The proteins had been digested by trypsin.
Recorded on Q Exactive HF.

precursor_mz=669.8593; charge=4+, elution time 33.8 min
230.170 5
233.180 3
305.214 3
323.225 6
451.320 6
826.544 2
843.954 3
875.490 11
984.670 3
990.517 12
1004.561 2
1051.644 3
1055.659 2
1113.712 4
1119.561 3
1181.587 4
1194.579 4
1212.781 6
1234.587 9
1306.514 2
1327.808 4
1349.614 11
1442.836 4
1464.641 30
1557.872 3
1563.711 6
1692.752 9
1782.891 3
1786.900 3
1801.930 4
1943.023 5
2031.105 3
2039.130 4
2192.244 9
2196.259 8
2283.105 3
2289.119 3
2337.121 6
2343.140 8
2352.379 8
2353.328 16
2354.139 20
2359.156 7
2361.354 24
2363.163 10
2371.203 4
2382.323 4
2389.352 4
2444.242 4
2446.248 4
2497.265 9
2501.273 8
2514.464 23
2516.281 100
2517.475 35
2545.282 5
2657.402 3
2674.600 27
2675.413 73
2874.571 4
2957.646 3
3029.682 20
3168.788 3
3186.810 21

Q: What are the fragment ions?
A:
ion	m/z
tag ion	305.214
y1	451.320
y9²⁺	843.954
b5	875.490
y3	984.670
b6	990.517
y4	1113.712
b7	1119.561
y5	1212.781
b8	1234.587
y6	1327.808
b9	1349.614
y7	1442.836
b10	1464.641
y8	1557.872
b11	1563.711
b12	1692.752
y10	1801.930

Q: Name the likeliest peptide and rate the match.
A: [TMTpro]-RVAEDDEDDDVETK[TMTpro]K[TMTpro]
Probability correct: 0.99